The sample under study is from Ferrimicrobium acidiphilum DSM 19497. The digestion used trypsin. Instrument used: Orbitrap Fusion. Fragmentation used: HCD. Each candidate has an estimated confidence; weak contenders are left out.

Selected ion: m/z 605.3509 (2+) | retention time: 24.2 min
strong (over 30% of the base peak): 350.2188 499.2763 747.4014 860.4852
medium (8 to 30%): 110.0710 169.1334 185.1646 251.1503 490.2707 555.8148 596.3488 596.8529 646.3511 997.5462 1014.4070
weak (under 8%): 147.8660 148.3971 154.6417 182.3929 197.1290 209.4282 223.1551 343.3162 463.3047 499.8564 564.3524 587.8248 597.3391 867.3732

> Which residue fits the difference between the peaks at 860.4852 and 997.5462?
The two peaks differ by 137.0610; this matches histidine (H), residue mass 137.0589.

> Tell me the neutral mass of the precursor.
That works out to 1208.687 Da: (m/z − 1.00728) × 2.

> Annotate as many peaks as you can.
646.3511 [y6] | 747.4014 [y7] | 860.4852 [y8] | 997.5462 [y9] | 499.2763 [y9 2+] | 555.8148 [y10 2+] | 350.2188 [b3] | 463.3047 [b4] | 564.3524 [b5] | 490.2707 [y9-H2O 2+] | 185.1646 [a2] | 596.3488 [p-H2O 2+] | 223.1551 [int. IH-CO] | 251.1503 [int. IH] | 110.0710 [Imm-H] | 596.8529 [p-H2O 2+ M+1]

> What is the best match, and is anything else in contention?
VIHLTSEVVGR, probability 0.99

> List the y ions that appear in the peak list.
y6, y7, y8, y9 and y10.

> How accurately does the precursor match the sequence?
Compared with the calculated m/z (605.3511), the error amounts to -0.4 ppm.